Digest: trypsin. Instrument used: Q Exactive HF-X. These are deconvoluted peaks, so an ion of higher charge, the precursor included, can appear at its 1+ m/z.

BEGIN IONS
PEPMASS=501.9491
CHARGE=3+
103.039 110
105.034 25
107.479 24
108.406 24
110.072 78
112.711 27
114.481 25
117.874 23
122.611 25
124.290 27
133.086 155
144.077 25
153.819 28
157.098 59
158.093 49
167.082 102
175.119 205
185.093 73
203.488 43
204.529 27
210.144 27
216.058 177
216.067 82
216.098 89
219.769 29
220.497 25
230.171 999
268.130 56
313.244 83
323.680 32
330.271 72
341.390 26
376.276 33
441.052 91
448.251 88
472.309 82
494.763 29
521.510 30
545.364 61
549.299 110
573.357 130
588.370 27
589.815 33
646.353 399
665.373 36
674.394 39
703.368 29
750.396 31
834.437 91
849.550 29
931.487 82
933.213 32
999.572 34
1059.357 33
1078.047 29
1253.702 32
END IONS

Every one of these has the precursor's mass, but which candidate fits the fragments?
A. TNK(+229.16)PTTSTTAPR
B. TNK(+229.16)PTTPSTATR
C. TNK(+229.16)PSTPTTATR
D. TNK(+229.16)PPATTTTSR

It's C: TNK(+229.16)PSTPTTATR.

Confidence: very high, 99%
Identified fragments: 158.093 is y_1-NH3, 175.119 is y_1, 216.098 is b_2, 230.171 is tag ion, 323.680 is y_6^2, 448.251 is y_4, 545.364 is a_3, 549.299 is y_5, 573.357 is b_3, 646.353 is y_6, 665.373 is b_11^2, 834.437 is y_8, 931.487 is y_9